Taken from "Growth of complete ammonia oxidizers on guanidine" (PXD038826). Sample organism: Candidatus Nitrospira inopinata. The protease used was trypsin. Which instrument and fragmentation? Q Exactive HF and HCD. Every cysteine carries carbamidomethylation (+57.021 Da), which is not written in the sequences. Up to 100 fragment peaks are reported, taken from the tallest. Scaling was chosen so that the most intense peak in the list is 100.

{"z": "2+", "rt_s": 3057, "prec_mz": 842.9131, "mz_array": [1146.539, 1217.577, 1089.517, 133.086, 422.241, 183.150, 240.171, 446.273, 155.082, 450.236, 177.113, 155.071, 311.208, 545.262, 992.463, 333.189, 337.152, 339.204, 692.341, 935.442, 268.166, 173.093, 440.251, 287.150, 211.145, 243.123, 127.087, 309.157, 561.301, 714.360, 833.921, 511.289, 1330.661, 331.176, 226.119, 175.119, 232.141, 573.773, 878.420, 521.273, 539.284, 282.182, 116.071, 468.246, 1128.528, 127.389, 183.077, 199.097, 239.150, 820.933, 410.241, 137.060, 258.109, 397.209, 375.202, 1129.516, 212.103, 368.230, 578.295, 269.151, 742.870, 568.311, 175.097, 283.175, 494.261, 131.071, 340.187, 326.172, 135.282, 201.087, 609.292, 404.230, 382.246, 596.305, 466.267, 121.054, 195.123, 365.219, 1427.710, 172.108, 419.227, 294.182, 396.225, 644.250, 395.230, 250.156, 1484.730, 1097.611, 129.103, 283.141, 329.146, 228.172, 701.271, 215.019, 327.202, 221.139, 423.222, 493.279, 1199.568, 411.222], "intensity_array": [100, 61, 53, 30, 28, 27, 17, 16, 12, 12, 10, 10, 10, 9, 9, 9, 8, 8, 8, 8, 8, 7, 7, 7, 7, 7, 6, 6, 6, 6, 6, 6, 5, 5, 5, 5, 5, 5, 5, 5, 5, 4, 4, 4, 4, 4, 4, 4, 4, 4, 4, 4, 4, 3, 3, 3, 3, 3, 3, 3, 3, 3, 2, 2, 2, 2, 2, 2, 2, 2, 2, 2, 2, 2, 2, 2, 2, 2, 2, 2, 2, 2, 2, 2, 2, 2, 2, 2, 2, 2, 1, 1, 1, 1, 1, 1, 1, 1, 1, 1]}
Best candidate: EAGPIAGPGGWMDITGR
Assignment confidence: confident
Modified residues: none
Precursor mass error: +4.6 ppm
Bonds covered: 15 of 16
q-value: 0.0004
Source protein: Ammonia monooxygenase, subunit B (amoB, A0A0S4KWM9)
Protein positions: 147-163
Precursor neutral mass: 1683.812 Da
Order taken from the database: E1-A2
Identified fragments:
127.087: int. GP-CO
155.082: int. GP
173.093: a2
175.119: y1
183.077: b2-H2O
183.150: int. PI-CO
201.087: b2
211.145: int. PI
212.103: int. GPG
226.119: int. AGP
232.141: y2
258.109: b3
268.166: int. GPI
282.182: int. PIA
283.141: int. AGPG
333.189: y3
337.152: b4-H2O
339.204: int. AGPI
440.251: a5
446.273: y4
450.236: b5-H2O
468.246: b5
493.279: int. PIAGPG
511.289: a6
521.273: b6-H2O
539.284: b6
545.262: y10²⁺
561.301: y5
568.311: a7
573.773: y11²⁺
578.295: b7-H2O
596.305: b7
609.292: y12²⁺
644.250: int. PGGWMD
692.341: y6
714.360: y14²⁺
742.870: y15²⁺
878.420: y7
935.442: y8
992.463: y9
1089.517: y10
1128.528: y11-H2O
1129.516: y11-NH3
1146.539: y11
1199.568: y12-H2O
1217.577: y12
1330.661: y13
1427.710: y14
1484.730: y15